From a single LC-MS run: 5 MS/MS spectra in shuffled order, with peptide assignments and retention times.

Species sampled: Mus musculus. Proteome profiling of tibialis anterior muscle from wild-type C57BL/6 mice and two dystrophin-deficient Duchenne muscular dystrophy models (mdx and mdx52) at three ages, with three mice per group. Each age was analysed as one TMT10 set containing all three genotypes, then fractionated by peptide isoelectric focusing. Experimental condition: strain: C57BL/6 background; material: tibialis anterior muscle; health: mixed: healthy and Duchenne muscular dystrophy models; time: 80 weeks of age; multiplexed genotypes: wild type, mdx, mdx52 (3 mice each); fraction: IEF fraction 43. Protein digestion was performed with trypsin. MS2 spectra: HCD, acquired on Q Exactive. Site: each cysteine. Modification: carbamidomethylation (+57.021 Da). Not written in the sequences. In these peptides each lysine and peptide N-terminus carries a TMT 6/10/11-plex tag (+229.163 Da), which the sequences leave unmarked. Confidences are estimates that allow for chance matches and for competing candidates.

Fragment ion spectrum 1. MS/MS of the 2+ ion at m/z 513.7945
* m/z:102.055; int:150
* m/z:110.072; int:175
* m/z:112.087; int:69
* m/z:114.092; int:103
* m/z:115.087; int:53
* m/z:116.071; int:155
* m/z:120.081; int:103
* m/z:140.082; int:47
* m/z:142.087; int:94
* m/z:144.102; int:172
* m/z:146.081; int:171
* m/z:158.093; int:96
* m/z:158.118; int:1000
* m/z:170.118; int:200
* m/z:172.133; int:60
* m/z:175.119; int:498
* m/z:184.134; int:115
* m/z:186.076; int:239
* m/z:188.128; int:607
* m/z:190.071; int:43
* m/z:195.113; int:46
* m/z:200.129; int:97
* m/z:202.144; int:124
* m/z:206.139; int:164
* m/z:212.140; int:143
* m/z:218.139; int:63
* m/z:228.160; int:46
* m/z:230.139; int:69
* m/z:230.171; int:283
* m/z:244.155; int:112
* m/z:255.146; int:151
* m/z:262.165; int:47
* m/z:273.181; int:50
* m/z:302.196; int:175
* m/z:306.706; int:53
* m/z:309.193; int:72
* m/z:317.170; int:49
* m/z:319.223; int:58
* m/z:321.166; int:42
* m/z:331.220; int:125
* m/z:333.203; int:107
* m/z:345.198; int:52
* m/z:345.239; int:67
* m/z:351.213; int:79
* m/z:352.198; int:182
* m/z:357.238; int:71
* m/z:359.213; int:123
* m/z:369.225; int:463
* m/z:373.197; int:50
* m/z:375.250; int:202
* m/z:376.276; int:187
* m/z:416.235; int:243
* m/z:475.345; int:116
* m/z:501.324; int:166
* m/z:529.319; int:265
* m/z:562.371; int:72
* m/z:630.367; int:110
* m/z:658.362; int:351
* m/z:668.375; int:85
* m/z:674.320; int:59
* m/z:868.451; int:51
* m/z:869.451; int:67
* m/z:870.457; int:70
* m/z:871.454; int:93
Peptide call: EGIEPPR
Conf.: fairly high, 90%
Alternative assignments: none in contention
Fragment annotation: {"175.119": "y1", "369.225": "y3", "668.375": "y6", "359.213": "b1", "416.235": "b2", "529.319": "b3", "658.362": "b4", "158.093": "y1-17", "255.146": "y2-17", "351.213": "y3-18", "352.198": "y3-17", "331.220": "a1", "501.324": "a3", "630.367": "a4", "102.055": "E immonium", "112.087": "R-17 immonium", "230.171": "whole tag"}
RT: 23.6 min

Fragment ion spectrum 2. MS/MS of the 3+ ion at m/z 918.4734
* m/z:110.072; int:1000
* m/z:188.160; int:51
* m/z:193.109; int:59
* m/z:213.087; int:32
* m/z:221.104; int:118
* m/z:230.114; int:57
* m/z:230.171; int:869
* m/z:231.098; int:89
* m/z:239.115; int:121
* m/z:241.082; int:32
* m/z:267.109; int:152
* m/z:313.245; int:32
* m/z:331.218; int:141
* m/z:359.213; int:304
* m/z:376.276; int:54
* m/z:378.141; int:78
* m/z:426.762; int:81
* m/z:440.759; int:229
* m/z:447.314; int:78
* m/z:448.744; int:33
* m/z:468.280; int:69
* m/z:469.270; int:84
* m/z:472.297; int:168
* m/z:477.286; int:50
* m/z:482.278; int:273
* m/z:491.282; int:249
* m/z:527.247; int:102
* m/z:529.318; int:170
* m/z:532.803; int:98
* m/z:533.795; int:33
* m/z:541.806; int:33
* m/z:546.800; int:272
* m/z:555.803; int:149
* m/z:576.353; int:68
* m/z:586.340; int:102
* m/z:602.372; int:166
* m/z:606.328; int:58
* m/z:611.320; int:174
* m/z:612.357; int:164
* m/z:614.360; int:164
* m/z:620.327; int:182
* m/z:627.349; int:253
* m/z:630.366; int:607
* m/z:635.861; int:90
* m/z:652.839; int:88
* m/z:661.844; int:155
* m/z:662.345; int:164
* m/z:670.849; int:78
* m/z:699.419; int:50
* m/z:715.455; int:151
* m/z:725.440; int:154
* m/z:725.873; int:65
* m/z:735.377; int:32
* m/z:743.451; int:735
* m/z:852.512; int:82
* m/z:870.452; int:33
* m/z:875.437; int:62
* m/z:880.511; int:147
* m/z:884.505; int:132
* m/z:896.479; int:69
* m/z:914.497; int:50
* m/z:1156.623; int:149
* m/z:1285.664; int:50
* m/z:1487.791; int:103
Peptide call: ELGTLHTEETQEGSQKHEEL
Conf.: high, 99%
Alternative assignments: none in contention
Fragment annotation: {"527.247": "y4", "884.505": "y5", "1156.623": "y8", "1285.664": "y9", "359.213": "b1", "472.297": "b2", "529.318": "b3", "630.366": "b4", "743.451": "b5", "880.511": "b6", "440.759": "b6(2+)", "491.282": "b7(2+)", "555.803": "b8(2+)", "620.327": "b9(2+)", "670.849": "b10(2+)", "612.357": "b4-18", "725.440": "b5-18", "482.278": "b7-18(2+)", "546.800": "b8-18(2+)", "611.320": "b9-18(2+)", "661.844": "b10-18(2+)", "725.873": "b11-18(2+)", "331.218": "a1", "602.372": "a4", "715.455": "a5", "852.512": "a6", "213.087": "internal TE-18", "221.104": "internal HT-18", "230.114": "internal TQ", "231.098": "internal TE", "239.115": "internal HT", "267.109": "internal HE", "110.072": "H immonium", "230.171": "whole tag", "662.345": "b10-18(2+) isotope"}
RT: 29.9 min

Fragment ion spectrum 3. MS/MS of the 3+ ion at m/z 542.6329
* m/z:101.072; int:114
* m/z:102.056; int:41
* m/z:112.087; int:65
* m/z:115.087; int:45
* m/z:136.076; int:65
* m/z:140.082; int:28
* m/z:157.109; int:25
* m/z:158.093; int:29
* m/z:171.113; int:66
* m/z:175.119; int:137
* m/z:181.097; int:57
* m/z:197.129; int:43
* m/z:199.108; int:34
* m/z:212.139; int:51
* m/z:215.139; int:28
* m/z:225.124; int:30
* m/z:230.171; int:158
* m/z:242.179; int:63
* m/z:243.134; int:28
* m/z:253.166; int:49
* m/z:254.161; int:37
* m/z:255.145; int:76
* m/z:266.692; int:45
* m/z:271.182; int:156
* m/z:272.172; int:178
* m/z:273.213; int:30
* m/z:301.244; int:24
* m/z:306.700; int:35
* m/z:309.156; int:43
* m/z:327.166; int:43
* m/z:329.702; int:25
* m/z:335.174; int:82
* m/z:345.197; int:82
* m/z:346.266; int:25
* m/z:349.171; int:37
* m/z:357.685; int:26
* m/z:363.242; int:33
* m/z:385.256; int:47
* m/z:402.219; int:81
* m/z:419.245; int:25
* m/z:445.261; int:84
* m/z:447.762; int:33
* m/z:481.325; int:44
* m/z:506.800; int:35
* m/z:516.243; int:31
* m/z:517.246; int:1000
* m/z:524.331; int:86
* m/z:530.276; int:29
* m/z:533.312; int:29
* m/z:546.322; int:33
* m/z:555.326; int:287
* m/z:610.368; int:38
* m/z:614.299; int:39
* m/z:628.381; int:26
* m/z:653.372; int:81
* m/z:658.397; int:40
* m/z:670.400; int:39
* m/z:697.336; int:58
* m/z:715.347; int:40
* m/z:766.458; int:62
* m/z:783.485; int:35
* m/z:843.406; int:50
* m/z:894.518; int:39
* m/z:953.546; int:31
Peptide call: DGDPTQIELRPR
Conf.: high, 99%
Alternative assignments: none in contention
Fragment annotation: {"175.119": "y1", "272.172": "y2", "271.182": "y4(2+)", "670.400": "y5", "783.485": "y6", "506.800": "y8(2+)", "555.326": "y9(2+)", "345.197": "b1", "402.219": "b2", "517.246": "b3", "614.299": "b4", "715.347": "b5", "843.406": "b6", "157.109": "y1-18", "158.093": "y1-17", "254.161": "y2-18", "255.145": "y2-17", "524.331": "y4-17", "653.372": "y5-17", "766.458": "y6-17", "894.518": "y7-17", "447.762": "y7-17(2+)", "546.322": "y9-18(2+)", "697.336": "b5-18", "171.113": "internal PT-28", "181.097": "internal PT-18", "199.108": "internal PT", "215.139": "internal IE-28", "225.124": "internal IE-18", "243.134": "internal IE", "309.156": "internal PTQ-18", "327.166": "internal PTQ", "101.072": "Q immonium", "102.056": "E immonium", "112.087": "R-17 immonium", "230.171": "whole tag"}
RT: 30.0 min

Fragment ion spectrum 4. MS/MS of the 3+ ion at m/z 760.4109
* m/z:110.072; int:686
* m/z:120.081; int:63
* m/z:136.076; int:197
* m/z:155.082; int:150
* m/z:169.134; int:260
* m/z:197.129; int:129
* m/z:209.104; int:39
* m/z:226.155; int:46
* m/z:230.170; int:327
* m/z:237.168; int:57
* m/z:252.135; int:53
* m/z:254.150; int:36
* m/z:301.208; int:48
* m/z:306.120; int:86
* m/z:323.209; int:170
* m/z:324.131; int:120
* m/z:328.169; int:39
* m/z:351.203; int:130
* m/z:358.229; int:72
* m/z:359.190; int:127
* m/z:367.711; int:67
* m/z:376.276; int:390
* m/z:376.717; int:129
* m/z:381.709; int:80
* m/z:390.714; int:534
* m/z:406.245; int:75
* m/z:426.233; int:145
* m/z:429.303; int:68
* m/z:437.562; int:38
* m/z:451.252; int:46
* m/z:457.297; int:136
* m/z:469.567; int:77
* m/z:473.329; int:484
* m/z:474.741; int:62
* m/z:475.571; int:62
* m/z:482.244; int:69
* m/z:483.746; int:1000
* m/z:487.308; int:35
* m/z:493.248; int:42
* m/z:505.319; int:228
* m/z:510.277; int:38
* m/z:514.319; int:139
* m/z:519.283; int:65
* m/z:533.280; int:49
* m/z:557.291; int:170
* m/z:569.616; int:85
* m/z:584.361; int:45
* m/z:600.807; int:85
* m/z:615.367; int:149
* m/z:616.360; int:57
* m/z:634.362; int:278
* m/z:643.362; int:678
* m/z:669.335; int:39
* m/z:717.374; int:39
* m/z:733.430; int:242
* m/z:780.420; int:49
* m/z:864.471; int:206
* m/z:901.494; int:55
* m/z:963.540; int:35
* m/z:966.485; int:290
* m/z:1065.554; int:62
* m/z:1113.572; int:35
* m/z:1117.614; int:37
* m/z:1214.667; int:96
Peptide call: AGVGEHADVPGPVMVEEK
Conf.: high, 99%
Alternative assignments: none in contention
Fragment annotation: {"376.276": "y1", "505.319": "y2", "634.362": "y3", "733.430": "y4", "864.471": "y5", "963.540": "y6", "1117.614": "y8", "1214.667": "y9", "301.208": "b1", "358.229": "b2", "457.297": "b3", "514.319": "b4", "643.362": "b5", "780.420": "b6", "390.714": "b6(2+)", "426.233": "b7(2+)", "966.485": "b8", "483.746": "b8(2+)", "1065.554": "b9", "533.280": "b9(2+)", "487.308": "y2-18", "381.709": "b6-18(2+)", "474.741": "b8-18(2+)", "429.303": "a3", "615.367": "a5", "155.082": "internal PG", "169.134": "internal VP-28", "197.129": "internal VP", "209.104": "internal HA", "252.135": "internal PGP", "254.150": "internal VPG", "306.120": "internal GEH-18", "324.131": "internal GEH", "328.169": "internal PVM", "351.203": "internal VPGP", "482.244": "internal PGPVM", "110.072": "H immonium", "230.170": "whole tag"}
RT: 38.5 min

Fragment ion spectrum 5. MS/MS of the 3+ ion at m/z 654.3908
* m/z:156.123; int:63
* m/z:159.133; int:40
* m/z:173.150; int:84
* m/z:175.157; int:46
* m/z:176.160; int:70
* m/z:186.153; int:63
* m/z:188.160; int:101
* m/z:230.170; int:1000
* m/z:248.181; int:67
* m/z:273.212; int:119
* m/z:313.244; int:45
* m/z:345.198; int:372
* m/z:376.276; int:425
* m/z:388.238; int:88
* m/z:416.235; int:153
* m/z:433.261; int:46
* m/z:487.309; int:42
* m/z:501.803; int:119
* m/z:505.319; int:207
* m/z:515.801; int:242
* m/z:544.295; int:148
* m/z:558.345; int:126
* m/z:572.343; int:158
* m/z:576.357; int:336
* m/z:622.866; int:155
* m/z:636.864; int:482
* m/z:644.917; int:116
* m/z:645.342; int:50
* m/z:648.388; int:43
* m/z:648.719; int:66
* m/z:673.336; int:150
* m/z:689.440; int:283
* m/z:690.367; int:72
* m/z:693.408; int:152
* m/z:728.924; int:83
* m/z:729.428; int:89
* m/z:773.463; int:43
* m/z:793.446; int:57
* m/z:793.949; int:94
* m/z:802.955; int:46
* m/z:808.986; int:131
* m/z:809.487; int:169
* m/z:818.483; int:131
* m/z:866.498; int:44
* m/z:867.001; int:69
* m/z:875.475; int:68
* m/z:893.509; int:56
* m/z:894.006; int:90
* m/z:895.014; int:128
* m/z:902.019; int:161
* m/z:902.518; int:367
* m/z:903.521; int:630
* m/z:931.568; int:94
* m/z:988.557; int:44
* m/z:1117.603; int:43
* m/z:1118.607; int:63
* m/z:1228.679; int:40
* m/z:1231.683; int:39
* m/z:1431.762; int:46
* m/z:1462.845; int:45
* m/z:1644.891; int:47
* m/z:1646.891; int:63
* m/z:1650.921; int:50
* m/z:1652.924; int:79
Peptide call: DAQEKLELAEK
Conf.: high, 99%
Alternative assignments: none in contention
Fragment annotation: {"376.276": "y1", "505.319": "y2", "576.357": "y3", "689.440": "y4", "818.483": "y5", "931.568": "y6", "644.917": "y7(2+)", "773.463": "y9(2+)", "808.986": "y10(2+)", "345.198": "b1", "416.235": "b2", "544.295": "b3", "673.336": "b4", "515.801": "b5(2+)", "572.343": "b6(2+)", "636.864": "b7(2+)", "693.408": "b8(2+)", "728.924": "b9(2+)", "793.446": "b10(2+)", "487.309": "y2-18", "558.345": "y3-18", "388.238": "a2", "645.342": "a4", "648.388": "prec-18(3+)", "648.719": "prec-17(3+)", "230.170": "whole tag", "729.428": "b9(2+) isotope", "793.949": "b10(2+) isotope", "809.487": "y10(2+) isotope"}
RT: 36.7 min